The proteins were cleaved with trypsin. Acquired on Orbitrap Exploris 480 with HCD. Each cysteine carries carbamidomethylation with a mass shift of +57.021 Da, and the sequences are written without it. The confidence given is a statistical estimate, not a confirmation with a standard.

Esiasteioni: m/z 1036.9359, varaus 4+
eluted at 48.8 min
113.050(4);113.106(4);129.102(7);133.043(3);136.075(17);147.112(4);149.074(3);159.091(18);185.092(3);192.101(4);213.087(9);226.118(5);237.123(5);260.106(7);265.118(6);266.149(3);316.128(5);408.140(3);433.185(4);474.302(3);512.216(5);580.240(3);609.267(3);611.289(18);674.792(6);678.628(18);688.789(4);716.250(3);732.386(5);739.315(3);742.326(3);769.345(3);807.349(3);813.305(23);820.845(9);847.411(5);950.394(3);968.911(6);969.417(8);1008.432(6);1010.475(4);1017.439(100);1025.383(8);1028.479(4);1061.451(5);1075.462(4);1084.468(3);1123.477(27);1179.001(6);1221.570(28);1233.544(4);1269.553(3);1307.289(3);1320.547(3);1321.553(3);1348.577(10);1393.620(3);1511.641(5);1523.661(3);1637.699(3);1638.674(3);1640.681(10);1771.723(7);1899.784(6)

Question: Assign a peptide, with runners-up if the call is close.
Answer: YTWEGPDRVEDYEMQPDPPAMDEGDPNYDEEQAKK, probability 0.99

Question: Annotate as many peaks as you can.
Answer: 129.102 y1-H2O, 136.075 Y immonium, 147.112 y1, 159.091 W immonium, 185.092 internal-PD-CO, 213.087 internal-PD, 226.118 internal-QP, 237.123 a2, 260.106 internal-MQ, 265.118 b2, 266.149 internal-PPA, 316.128 internal-WE, 408.140 internal-EDY, 433.185 b3-H2O, 474.302 y4, 512.216 internal-PPAMD, 580.240 b4, 609.267 internal-PDPPAM, 611.289 y10 2+, 674.792 b11 2+, 678.628 y18 3+, 732.386 y6, 820.845 b13 2+, 847.411 y7, 950.394 b15 2+, 968.911 y17 2+, 969.417 y17 2+ M+1, 1008.432 y18-H2O 2+, 1010.475 y8, 1017.439 y18 2+, 1123.477 y20 2+, 1179.001 y21-NH3 2+, 1221.570 y10, 1233.544 b10, 1348.577 b11, 1393.620 y12, 1511.641 b12, 1637.699 y14, 1640.681 b13, 1771.723 b14, 1899.784 b15

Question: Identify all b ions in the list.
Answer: b2, b4, b10, b11, b12, b13, b14 and b15.

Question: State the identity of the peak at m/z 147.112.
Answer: mz=147.112; ion=y1; description=the last residue (K), charge 1+